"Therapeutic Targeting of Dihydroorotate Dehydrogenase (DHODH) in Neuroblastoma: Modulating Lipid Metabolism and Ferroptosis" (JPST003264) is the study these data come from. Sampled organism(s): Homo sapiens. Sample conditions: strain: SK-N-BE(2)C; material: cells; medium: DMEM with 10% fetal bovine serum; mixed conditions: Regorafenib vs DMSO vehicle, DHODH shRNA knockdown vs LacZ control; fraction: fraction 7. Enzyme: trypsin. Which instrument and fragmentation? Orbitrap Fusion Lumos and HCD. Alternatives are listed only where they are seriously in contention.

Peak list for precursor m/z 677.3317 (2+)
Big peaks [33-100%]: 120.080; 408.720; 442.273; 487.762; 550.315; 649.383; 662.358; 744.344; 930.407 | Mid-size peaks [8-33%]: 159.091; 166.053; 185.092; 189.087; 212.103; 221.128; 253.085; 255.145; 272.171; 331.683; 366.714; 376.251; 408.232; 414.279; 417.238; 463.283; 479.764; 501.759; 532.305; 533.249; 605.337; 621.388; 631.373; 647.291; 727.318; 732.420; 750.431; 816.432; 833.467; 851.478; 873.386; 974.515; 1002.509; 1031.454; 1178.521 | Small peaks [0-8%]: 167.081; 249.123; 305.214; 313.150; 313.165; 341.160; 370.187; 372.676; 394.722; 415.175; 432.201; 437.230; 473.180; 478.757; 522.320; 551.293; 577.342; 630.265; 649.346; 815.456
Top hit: [+304.2071]-HYGPGWVSM[+15.9949]
Est. probability: 99%
Formula: C56[13C]7H89N13[15N]2O16S
Monoisotopic mass: 1352.6508 Da
Backbone bonds with an ion: 7 of 8
Source protein: Peptidyl-prolyl cis-trans isomerase B (PPIB, P23284)
Position in protein: 132-140
Specificity: one end was not made by the enzyme
Stretches of unproven order: P4-G5
Assigned peaks: 159.091 [Imm-W], 166.053 [y1+], 189.087 [y2-CH4SO+], 212.103 [int GPG], 253.085 [y2+], 305.214 [cleaved tag], 341.160 [int PGW], 408.720 [b5++], 414.279 [a1+], 442.273 [b1+], 501.759 [b6++], 551.293 [b7++], 577.342 [a2+], 605.337 [b2+], 662.358 [b3+], 816.432 [b5+], 974.515 [a6+], 1002.509 [b6+]